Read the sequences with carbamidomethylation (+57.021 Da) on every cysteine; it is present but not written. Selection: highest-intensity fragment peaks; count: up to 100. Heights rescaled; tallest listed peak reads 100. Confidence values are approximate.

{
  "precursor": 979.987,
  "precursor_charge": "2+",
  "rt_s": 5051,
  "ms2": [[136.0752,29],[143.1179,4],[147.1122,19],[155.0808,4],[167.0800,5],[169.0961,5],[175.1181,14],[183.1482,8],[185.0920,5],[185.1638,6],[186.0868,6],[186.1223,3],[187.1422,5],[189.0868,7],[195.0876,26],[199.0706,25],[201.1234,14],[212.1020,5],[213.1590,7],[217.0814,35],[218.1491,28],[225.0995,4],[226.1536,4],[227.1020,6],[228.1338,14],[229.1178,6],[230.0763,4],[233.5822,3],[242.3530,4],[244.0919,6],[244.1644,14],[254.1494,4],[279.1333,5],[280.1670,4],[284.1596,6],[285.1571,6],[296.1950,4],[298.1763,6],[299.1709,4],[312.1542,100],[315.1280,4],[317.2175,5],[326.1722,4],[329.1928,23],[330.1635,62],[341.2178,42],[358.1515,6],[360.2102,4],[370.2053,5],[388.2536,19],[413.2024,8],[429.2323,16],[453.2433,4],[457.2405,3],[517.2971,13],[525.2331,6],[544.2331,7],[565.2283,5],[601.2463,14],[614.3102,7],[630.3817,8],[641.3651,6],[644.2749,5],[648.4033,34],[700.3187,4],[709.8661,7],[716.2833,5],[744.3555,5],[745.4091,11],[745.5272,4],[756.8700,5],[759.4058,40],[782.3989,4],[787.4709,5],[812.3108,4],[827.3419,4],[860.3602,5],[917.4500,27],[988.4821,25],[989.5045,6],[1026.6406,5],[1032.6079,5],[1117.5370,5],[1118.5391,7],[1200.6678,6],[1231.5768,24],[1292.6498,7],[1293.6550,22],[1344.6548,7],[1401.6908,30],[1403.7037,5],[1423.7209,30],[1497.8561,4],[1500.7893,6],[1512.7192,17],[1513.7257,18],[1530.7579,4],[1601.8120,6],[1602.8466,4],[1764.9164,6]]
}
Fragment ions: 147.1122 is y(1)+ +K | 218.1491 is y(2)+ +A | 317.2175 is y(3)+ +V | 388.2536 is y(4)+ +A | 517.2971 is y(5)+ +E | 630.3817 is y(6)+ +L | 745.4091 is y(7)+ +D | 917.4500 is y(9)+ +GD | 988.4821 is y(10)+ +A | 1117.5370 is y(11)+ +E | 1231.5768 is y(12)+ +N | 1344.6548 is y(13)+ +L | 1401.6908 is y(14)+ +G | 217.0814 is b(2)+ +DT | 330.1635 is b(3)+ +L | 429.2323 is b(4)+ +V | 614.3102 is b(6)+ +QG | 201.1234 is y(2)-NH3+ | 1512.7192 is y(15)-NH3+ | 756.8700 is y(15)-NH3++ | 199.0706 is b(2)-H2O+ | 312.1542 is b(3)-H2O+ | 189.0868 is a(2)+ | 185.1638 is int(LV-CO) | 186.0868 is int(QG) | 213.1590 is int(LV) | 228.1338 is int(VQ) | 229.1178 is int(DL) | 244.0919 is int(NE) | 285.1571 is int(VQG) | 299.1709 is int(QGL) | 315.1280 is int(NEA) | 341.2178 is int(LVQ) | 1118.5391 is y(11)+ iso1 | 1513.7257 is y(15)-NH3+ iso1
Rank 1: DTLVQGLNEAGDDLEAVAK with an M+1 precursor
Confidence in the match: 90%
Next best: none found
Formula: C82H136N22O33; Intensity explained: 55%; Bond coverage: 16 of 18; From protein: eIF5-mimic protein 1 (BZW2, Q9Y6E2); Taxon: Homo sapiens

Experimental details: The specimen is from Homo sapiens. The sample: clinical group: rheumatoid arthritis; material: CD8+ T cells; treatment: tocilizumab; time: 4 months; method: LC-MS/MS Q Exactive. The peptides result from digestion with trypsin. Fragmentation: HCD.